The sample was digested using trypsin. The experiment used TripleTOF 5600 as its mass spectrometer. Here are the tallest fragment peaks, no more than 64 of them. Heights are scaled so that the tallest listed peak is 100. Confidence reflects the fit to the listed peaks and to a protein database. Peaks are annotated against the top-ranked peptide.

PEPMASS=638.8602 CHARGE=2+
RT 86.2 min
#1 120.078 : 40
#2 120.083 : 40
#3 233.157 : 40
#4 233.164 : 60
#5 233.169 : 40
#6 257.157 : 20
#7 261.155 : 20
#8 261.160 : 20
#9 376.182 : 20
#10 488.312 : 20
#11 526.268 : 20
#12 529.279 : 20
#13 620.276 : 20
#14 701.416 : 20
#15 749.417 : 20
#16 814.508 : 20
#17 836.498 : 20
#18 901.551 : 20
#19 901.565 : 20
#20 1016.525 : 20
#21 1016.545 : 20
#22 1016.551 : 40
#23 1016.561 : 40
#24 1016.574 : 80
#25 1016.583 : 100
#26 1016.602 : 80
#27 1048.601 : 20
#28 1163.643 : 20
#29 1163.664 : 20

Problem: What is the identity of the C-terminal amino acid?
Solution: Lysine, written K.

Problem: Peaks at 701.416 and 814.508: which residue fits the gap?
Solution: The residue matching the gap of 113.092 is leucine or isoleucine (L/I), residue mass 113.084.

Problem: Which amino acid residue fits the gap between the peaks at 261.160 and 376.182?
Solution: A residue mass of 115.027, that of aspartate (D), matches the observed gap of 115.022.

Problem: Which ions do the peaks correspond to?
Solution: immonium F 120.083 | a2 233.164 | b2 261.160 | b3 376.182 | y4 488.312 | y6 701.416 | y7 814.508 | y8 901.551 | y9 1016.561 | y10 1163.643

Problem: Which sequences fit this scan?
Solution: IFDSLNVLDLK
Certainty: 99%

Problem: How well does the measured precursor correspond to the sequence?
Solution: The deviation from the calculated m/z of 638.8610 is -1.3 ppm.

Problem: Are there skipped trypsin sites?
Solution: None were missed.